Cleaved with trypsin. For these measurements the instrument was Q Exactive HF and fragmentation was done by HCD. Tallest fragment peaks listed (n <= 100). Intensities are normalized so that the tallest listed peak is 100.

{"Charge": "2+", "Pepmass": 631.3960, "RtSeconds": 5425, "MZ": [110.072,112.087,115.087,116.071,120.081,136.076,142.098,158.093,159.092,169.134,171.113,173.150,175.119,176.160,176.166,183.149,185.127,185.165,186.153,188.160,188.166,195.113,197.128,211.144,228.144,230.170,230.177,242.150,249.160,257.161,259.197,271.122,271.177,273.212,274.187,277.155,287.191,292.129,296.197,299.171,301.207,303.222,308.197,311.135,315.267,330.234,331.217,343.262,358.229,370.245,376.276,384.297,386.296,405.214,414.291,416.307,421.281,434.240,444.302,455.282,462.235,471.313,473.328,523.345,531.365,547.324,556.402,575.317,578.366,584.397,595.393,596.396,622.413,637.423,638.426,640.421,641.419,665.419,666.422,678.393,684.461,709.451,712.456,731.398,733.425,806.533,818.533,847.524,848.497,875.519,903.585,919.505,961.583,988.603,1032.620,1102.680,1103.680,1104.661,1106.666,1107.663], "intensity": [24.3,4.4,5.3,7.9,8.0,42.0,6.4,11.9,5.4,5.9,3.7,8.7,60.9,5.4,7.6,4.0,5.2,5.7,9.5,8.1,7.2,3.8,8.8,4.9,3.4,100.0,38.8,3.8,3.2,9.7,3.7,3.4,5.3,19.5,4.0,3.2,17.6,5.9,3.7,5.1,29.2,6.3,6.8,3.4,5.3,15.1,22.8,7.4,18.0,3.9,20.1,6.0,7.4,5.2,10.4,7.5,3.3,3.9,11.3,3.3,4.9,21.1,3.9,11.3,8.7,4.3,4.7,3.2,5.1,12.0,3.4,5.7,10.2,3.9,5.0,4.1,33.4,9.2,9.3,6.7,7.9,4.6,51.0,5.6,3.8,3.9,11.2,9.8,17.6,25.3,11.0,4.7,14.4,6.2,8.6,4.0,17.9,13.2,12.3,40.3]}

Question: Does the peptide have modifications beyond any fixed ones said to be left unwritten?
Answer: Yes, it has a TMT 6/10/11-plex tag on the N-terminus.

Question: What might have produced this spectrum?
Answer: {"(tmt)-AIGIGAYLVR": "99%"}

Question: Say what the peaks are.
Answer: 175.119 = y_1; 274.187 = y_2; 678.393 = y_6; 848.497 = y_8; 961.583 = y_9; 301.207 = b_1; 414.291 = b_2; 471.313 = b_3; 584.397 = b_4; 641.419 = b_5; 712.456 = b_6; 875.519 = b_7; 988.603 = b_8; 158.093 = y_1-NH3; 257.161 = y_2-NH3; 370.245 = y_3-NH3; 273.212 = a_1; 386.296 = a_2; 556.402 = a_4; 684.461 = a_6; 847.524 = a_7; 242.150 = internal IGA; 292.129 = internal GAY; 299.171 = internal GIGA; 405.214 = internal IGAY; 112.087 = imm R-NH3; 136.076 = imm Y; 230.170 = whole tag

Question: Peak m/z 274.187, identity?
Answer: The peak at m/z 274.187 is the ion y_2, which here means the last 2 residues (VR), charge 1+.

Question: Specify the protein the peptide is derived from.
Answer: Acetyl-CoA carboxylase 1 (ACACA, Q13085), residues 1824 to 1833; the same sequence is also encoded elsewhere (other genes: 1).

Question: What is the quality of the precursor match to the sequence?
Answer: The error is +1.4 ppm relative to the theoretical m/z of 631.3951.

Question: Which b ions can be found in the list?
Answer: b1, b2, b3, b4, b5, b6, b7 and b8.